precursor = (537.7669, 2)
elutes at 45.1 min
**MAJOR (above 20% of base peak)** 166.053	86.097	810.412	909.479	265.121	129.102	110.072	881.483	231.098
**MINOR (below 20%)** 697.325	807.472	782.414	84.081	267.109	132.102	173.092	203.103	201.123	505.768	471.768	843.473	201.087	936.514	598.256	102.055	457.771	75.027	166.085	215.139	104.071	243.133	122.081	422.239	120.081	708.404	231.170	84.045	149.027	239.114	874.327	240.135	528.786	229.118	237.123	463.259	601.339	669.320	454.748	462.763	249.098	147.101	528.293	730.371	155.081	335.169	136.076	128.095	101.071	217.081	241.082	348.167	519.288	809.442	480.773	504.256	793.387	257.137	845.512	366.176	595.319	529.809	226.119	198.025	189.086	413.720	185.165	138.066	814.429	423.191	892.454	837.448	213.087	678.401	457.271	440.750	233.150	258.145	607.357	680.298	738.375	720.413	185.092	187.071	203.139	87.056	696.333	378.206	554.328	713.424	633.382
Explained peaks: 166.053 y1, 265.121 y2, 378.206 y3, 720.413 y6, 241.082 b2, 598.256 b5, 697.325 b6, 810.412 b7, 909.479 b8, 201.123 y2-CH4SO, 680.298 b6-NH3, 793.387 b7-NH3, 892.454 b8-NH3, 84.045 a1, 213.087 a2, 782.414 a7, 881.483 a8, 505.768 p-CH4SO 2+, 86.097 immonium L/I, 87.056 immonium N, 101.071 immonium Q, 102.055 immonium E
ID: [Gln->pyro-Glu]-QENSRVIVM[Oxidation] (confidence 0.99)
Modified residues: cyclisation to pyroglutamate on the N-terminus and oxidation on M9
Molecular formula: C44H75N13O16S
Calculated mass: 1073.5175 Da
Explained intensity: 46%
Residues the ladder does not order: Q1-E2, S4-R5

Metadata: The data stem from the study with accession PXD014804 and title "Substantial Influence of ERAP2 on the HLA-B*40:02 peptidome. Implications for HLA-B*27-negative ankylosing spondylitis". Organism: Homo sapiens. Conditions of this sample: strain: HMy2.C1R transfected with HLA-B*40:02; material: B lymphoblastoid cells; extract: HLA class I-bound peptides (W6/32 immunoaffinity, acid elution). Enzyme: none (no digestion step). The instrument was Q Exactive, and the fragmentation method was HCD.